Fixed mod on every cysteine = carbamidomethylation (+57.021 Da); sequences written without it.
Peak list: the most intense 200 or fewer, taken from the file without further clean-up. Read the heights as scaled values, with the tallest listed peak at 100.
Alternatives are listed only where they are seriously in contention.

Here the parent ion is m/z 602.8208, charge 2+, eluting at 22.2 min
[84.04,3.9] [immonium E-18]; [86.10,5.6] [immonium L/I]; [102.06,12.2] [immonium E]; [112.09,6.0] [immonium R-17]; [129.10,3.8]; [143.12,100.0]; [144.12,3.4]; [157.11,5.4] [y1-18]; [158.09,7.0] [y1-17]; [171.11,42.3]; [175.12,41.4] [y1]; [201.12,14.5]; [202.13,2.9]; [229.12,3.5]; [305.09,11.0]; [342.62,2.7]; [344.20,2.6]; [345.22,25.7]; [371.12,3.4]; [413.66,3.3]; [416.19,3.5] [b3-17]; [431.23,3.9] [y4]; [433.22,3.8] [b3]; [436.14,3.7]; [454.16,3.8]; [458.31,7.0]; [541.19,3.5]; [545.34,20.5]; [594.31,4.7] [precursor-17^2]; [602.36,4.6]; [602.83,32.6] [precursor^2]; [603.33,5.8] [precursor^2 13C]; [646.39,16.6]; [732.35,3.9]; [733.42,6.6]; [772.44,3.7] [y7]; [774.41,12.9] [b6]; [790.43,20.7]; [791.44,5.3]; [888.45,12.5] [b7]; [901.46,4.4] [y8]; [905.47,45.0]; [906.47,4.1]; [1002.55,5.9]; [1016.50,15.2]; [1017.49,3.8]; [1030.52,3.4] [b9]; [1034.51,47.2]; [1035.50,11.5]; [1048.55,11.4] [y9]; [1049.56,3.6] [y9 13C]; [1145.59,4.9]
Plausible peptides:
1. RFEVLENAAR (probable)
Formula: C52H85N17O16
Precursor mass error: -7.4 ppm
Bonds covered: 6 of 9
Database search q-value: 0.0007

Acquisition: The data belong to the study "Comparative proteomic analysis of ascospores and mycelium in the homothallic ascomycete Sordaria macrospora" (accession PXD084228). Species of origin: Sordaria macrospora. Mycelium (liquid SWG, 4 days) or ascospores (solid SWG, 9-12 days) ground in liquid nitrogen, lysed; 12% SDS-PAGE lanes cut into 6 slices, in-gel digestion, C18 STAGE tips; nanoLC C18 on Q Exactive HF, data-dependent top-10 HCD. Enzyme used for proteolysis: trypsin. Instrument: Q Exactive HF, HCD.